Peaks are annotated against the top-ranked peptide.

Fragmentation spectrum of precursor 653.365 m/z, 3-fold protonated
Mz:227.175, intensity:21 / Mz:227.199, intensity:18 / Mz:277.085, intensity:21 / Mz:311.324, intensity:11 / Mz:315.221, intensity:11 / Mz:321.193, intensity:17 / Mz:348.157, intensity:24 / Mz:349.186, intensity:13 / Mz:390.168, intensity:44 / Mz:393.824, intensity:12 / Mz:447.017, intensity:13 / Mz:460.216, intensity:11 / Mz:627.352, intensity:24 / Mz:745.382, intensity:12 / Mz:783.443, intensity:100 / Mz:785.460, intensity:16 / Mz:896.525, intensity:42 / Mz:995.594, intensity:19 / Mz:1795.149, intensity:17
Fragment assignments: 227.175 [internal LL], 277.085 [b(2)], 390.168 [b(3)], 627.352 [y(5)], 783.443 [y(7)], 896.525 [y(8)], 995.594 [y(9)]
Peptide matches: {"M(ox)ELLIAFEVIGVTLHTR": 0.90}
Monoisotopic mass: 1957.0707 Da | Share of listed intensity explained: 61% | Bond coverage: 6 of 16 | From protein: Integrin alpha-3 (ITGA3, P26006) | Organism: Homo sapiens | Order not fixed by the main ion series: M1-E2, L4-E8, G11-V12, T13-R17

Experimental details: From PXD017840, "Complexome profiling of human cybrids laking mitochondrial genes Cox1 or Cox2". The sample is from Homo sapiens. Complexome profiling asks how mitochondrial respiratory chain complexes and supercomplexes depend on each other structurally. Blue-native PAGE of mitochondrial complexes, lanes cut into 60 slices; in-gel reduction, alkylation, trypsin digestion; nano-LC C18 30 min gradient on Q Exactive Plus, data-dependent acquisition, label-free. Sample details: run type: fraction series; strain: 143B osteosarcoma-derived cybrid; genotype: lacking mitochondrial MT-CO1 (Cox1); extract: blue-native gel slice, in-gel tryptic digest; fraction: 30. The protein sample was treated with trypsin for digestion. The data were collected using HCD fragmentation.